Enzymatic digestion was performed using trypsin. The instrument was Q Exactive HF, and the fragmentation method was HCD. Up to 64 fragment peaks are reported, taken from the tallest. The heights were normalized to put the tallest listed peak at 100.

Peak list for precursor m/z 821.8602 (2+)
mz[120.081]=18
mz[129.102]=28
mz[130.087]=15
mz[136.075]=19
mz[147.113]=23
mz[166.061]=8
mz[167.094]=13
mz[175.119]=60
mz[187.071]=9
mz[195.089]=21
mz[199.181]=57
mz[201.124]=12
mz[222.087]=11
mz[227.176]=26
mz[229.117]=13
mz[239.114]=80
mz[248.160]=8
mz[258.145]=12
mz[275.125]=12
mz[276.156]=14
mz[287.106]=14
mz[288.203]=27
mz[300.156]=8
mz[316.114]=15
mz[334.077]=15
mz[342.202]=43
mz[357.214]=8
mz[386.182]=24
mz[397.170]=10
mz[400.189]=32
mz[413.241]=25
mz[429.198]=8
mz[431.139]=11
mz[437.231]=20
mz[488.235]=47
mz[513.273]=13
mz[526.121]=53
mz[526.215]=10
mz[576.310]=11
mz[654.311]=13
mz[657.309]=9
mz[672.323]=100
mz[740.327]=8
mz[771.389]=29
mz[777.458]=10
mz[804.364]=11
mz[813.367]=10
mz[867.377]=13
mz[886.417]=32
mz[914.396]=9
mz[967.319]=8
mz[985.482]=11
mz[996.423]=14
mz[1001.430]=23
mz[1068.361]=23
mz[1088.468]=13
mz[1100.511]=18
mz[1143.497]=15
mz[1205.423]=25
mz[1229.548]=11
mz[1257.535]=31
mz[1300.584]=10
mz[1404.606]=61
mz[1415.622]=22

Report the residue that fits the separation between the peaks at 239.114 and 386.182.
For a gap of 147.068, the match is phenylalanine (F), with residue mass 147.068.

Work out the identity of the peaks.
  175.119 y1
  867.377 y7
  996.423 y8
  1143.497 y9
  1257.535 y10
  1404.606 y11
  239.114 b2
  386.182 b3
  120.081 imm(F)

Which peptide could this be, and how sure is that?
THFNFETEEFGER
Match probability: 99%

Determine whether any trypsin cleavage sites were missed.
None were missed.